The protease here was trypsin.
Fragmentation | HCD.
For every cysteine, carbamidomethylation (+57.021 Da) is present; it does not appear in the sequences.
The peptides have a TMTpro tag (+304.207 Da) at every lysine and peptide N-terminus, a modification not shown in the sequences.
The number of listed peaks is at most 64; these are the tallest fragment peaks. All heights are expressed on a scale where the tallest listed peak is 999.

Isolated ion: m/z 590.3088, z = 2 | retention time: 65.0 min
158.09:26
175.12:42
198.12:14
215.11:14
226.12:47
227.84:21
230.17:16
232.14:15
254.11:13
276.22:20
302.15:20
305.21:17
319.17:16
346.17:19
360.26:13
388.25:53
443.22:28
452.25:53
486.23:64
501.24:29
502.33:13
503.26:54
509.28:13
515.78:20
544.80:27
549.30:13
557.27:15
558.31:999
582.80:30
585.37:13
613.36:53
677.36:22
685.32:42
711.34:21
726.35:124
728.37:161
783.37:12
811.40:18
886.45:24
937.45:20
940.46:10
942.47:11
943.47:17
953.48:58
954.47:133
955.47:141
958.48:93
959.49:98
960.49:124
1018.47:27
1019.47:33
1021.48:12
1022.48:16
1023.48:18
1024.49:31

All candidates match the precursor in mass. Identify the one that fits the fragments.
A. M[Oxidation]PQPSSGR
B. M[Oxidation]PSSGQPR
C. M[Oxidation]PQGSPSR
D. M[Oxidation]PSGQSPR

Select A (M[Oxidation]PQPSSGR).

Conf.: 0.99
Fragment ions:
158.09 y1-NH3
175.12 y1
215.11 y2-NH3
232.14 y2
302.15 y3-NH3
305.21 tag ion
319.17 y3
452.25 b1
486.23 y5-NH3
503.26 y5
549.30 b2
558.31 prec-CH4SO²⁺
613.36 b3-CH4SO
677.36 b3
711.34 y7-NH3
728.37 y7